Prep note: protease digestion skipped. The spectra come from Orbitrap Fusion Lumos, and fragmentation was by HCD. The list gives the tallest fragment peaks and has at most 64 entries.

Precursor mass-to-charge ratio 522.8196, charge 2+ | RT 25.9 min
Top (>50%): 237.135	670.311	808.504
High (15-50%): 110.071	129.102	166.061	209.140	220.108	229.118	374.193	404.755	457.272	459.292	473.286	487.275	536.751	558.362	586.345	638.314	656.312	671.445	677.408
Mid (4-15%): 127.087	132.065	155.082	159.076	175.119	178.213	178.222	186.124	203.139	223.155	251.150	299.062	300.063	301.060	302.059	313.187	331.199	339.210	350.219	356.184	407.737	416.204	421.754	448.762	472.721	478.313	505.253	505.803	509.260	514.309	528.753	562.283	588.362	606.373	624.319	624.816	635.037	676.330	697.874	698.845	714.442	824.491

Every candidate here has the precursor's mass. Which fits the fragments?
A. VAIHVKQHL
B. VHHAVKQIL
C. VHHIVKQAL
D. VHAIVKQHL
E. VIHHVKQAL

Select C (VHHIVKQAL). b and y ions matched in the spectrum: 2 for A, 7 for B, 15 for C, 5 for D and 11 for E.

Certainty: near certain, 99%
Fragment matches: 110.071 (imm. H), 203.139 (y2), 209.140 (a2), 223.155 (internal-HI-CO), 237.135 (b2), 251.150 (internal-HI), 313.187 (y3-H2O), 331.199 (y3), 350.219 (internal-HIV), 356.184 (b3-H2O), 374.193 (b3), 404.755 (y7^2), 421.754 (b7^2), 448.762 (b8-NH3^2), 457.272 (b8^2), 459.292 (y4), 473.286 (y8^2), 478.313 (internal-HIVK), 487.275 (b4), 514.309 (prec-NH3^2), 558.362 (y5), 586.345 (b5), 671.445 (y6), 714.442 (b6), 808.504 (y7), 824.491 (b7-H2O)